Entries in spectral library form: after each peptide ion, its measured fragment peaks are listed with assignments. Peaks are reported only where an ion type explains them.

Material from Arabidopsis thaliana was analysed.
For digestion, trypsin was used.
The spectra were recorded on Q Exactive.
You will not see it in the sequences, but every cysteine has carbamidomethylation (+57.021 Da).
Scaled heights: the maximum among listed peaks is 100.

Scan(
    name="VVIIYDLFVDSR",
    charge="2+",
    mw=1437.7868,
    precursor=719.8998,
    mz_array=[120.0811, 136.0759, 158.0921, 171.1493, 175.1194, 185.1652, 199.1444, 199.1805, 200.1453, 213.1594, 227.1760, 245.1257, 262.1511, 312.2288, 377.1803, 392.1832, 623.3203, 736.3978, 851.4284, 1014.4877, 1127.5787, 1240.6619],
    intensity_array=[51.00, 44.45, 3.50, 60.88, 29.34, 5.77, 100.00, 26.80, 7.08, 5.42, 10.14, 5.42, 77.74, 29.83, 5.40, 9.49, 9.95, 33.80, 22.15, 55.88, 31.05, 18.50],
    ann=["imm F", "imm Y", "y1-17", "a2", "y1", "VI-28 internal", "b2", "II-28 internal", "b2 13C", "VI internal", "II internal", "y2-17", "y2", "b3", "y3", "IYD internal", "y5", "y6", "y7", "y8", "y9", "y10"]
)
Probability correct: 0.99